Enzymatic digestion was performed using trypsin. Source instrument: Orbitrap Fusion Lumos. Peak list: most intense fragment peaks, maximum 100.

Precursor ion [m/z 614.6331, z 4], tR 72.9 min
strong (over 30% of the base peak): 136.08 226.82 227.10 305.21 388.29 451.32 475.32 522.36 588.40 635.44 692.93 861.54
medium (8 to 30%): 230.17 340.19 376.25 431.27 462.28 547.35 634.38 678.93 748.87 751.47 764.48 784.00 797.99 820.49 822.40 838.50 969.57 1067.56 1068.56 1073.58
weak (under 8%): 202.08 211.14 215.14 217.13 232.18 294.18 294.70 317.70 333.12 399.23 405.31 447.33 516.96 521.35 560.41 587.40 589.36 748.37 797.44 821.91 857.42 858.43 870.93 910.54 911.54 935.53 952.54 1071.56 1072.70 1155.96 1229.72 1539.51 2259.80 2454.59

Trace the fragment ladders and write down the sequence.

From precursor m/z 614.6331 and charge 4+, the neutral mass comes to 2454.503 Da.

y series, reading in from the C-terminus, initial value water plus a proton (19.018):
y1 451.32: +432.30 = K(+304.21)
y2 522.36: +71.04 = A
y3 635.44: +113.08 = L/I
y4 764.48: +129.04 = E
y5 861.54: +97.06 = P
Step from the last y ion to MH+: 1593.97 = residues not identified by this step

b series | from N-terminus | start H+ (1.007):
b1 376.25: +375.24 = A with the terminal +304.21
b2 475.32: +99.07 = V
b3 588.40: +113.08 = L/I
b4 751.47: +163.07 = Y
b5 838.50: +87.03 = S
b6 952.54: +114.04 = N

From b 952.54, y 861.54 and the neutral mass: 642.44 = residues not identified by this step

From these steps alone: [+304.2071]-AVLYSN[642.44 Da]PELAK[+304.2071]. L stands for leucine or isoleucine, which have the same mass.

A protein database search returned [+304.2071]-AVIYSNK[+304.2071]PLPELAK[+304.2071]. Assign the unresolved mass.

K[+304.2071]PL accounts for the 642.44 gap (calc. 642.439).
The peptide's calculated mass is 2454.503 Da.

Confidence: secure, 99%
What each peak is:
136.08: Imm-Y
202.08: internal SN
211.14: internal PL
227.10: internal PE
305.21: cleaved tag
340.19: internal LPE
376.25: b1
431.27: y5++
447.33: a2
451.32: y1
475.32: b2
522.36: y2
547.35: internal NK[+304.2071]
560.41: a3
588.40: b3
634.38: internal SNK[+304.2071]
635.44: y3
692.93: b7++
751.47: b4
764.48: y4
797.44: internal YSNK[+304.2071]
797.99: b9++
820.49: b5-H2O
838.50: b5
861.54: y5
952.54: b6